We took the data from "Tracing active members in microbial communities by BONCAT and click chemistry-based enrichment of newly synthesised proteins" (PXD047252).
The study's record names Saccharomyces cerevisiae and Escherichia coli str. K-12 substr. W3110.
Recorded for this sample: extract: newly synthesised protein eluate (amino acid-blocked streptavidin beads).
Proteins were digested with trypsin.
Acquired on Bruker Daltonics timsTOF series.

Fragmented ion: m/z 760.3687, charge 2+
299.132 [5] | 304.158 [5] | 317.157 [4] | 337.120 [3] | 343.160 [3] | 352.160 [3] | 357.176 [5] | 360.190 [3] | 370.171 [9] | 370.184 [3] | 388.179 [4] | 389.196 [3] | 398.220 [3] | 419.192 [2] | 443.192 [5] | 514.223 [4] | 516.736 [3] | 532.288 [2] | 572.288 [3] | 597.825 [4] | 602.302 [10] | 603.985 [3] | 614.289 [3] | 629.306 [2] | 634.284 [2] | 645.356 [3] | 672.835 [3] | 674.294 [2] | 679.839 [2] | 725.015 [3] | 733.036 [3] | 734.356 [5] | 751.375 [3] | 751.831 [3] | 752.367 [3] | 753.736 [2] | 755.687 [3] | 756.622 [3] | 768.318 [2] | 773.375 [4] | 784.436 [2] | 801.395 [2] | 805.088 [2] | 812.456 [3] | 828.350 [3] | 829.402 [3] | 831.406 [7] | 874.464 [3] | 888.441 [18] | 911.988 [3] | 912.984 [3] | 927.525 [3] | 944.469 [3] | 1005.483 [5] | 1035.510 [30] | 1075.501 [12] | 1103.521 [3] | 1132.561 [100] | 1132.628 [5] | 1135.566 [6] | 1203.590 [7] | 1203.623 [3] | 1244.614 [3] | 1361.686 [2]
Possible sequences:
* ASGTAPFGGEIIDER (prob. 0.99)
Molecular formula: C65H102N18O24
Calculated monoisotopic mass: 1518.7314 Da
Precursor error: -5.6 ppm
Matched intensity: 59%
Backbone bonds with an ion: 9 of 14
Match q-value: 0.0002
From protein: Beta-galactosidase (lacZ, Q8X685)
Protein positions: 269-283
Species: Escherichia coli
Observed mass: 1518.723 Da
Specificity: one end was not made by the enzyme
Peak identities:
299.13 → b4-H2O
304.16 → y2
357.18 → int GGEI
360.19 → a5
370.17 → b5-H2O
388.18 → b5
419.19 → y3
602.30 → y11^2+
614.29 → b7-H2O
645.36 → y5
672.84 → y13-NH3^2+
751.38 → p-H2O^2+
831.41 → y7
888.44 → y8
1035.51 → y9
1132.56 → y10
1203.59 → y11
1361.69 → y13